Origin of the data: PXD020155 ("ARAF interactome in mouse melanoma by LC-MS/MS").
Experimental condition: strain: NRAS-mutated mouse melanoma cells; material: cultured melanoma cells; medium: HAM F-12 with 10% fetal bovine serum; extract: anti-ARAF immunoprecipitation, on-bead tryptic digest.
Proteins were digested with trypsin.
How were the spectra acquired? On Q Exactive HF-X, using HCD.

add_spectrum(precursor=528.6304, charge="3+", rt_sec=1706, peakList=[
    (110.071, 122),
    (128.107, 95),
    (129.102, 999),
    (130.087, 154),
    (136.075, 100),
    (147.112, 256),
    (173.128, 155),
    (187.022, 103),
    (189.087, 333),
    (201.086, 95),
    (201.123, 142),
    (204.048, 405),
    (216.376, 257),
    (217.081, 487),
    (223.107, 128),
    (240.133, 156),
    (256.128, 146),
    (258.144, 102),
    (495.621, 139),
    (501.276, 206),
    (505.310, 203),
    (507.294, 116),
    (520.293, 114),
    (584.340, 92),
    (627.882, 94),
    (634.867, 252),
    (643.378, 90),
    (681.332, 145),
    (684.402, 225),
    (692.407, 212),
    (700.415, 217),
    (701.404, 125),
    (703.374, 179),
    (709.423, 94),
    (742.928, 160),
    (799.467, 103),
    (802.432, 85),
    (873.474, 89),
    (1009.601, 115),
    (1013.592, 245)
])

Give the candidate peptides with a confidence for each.
SEVTASPLVGPDRKK
Estimated confidence: firm, 99%
Also possible: none close

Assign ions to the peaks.
129.102 [y_1-H2O]; 130.087 [y_1-NH3]; 147.112 [y_1]; 189.087 [a_2]; 217.081 [b_2]; 256.128 [int ASP]; 505.310 [y_9++]; 584.340 [y_11++]; 634.867 [y_12++]; 643.378 [y_5]; 684.402 [y_13++]; 700.415 [y_6]; 799.467 [y_7]; 1009.601 [y_9]

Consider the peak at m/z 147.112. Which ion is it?
The ion y_1 gives the peak at m/z 147.112; it corresponds to the last residue (K), charge 1+.